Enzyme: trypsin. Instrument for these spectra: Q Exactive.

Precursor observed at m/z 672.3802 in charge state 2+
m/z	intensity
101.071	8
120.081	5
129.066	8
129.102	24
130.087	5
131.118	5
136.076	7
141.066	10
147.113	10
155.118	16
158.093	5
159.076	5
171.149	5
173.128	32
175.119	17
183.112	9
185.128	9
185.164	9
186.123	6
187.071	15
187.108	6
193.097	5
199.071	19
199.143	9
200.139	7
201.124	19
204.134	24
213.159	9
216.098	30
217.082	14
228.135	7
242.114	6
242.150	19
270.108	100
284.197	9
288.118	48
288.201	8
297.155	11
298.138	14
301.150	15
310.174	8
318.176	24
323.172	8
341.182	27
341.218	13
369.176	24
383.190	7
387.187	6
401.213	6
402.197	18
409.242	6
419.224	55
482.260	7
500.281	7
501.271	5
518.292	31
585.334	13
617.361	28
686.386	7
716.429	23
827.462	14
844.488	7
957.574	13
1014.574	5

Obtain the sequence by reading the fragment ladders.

At charge 2+, a precursor m/z of 672.3802 gives a neutral mass of 1342.746 Da.

Beginning at water plus a proton (19.018), read the y ions from the C-terminus:
y1 147.113: +128.095 = K
y2 204.134: +57.021 = G
y3 318.176: +114.042 = N
y4 419.224: +101.048 = T
y5 518.292: +99.068 = V
y6 617.361: +99.069 = V
y7 716.429: +99.068 = V
y8 844.488: +128.059 = Q
y9 957.574: +113.086 = L/I
Last y ion to whole peptide (MH+): 386.18 = an unread stretch

b series, N-terminal residue first, counted from a proton (1.007):
b(n) 187.071: +186.064 = a gap that fits W, or A + D, or E + G (order open)
b(n) 288.118: +101.047 = T
b(n) 387.187: +99.069 = V

Reading, N- to C-terminus: {186.064}TVLQVVVTNGK (unresolved stretches are given as masses). Leu and Ile weigh the same, so both are written L.

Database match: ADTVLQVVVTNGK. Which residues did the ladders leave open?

AD weighs 186.064, for the gap of 186.064.
Its calculated mass is 1342.746 Da, and the precursor gives 1342.746.

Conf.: very high
Peak labels:
147.11	y1 +K
204.13	y2 +G
318.18	y3 +N
419.22	y4 +T
518.29	y5 +V
617.36	y6 +V
716.43	y7 +V
844.49	y8 +Q
957.57	y9 +L
187.07	b2 +AD
288.12	b3 +T
387.19	b4 +V
129.10	y1-H2O
130.09	y1-NH3
186.12	y2-H2O
187.11	y2-NH3
301.15	y3-NH3
401.21	y4-H2O
402.20	y4-NH3
501.27	y5-NH3
827.46	y8-NH3
270.11	b3-H2O
369.18	b4-H2O
482.26	b5-H2O
159.08	a2
171.15	internal VV-CO
173.13	internal TV-CO
183.11	internal TV-H2O
185.16	internal VL-CO
199.07	internal DT-H2O
199.14	internal VV
200.14	internal QV-CO
201.12	internal TV
213.16	internal VL
216.10	internal TN
217.08	internal DT
228.14	internal QV
242.15	internal LQ
341.22	internal VLQ
101.07	Imm-Q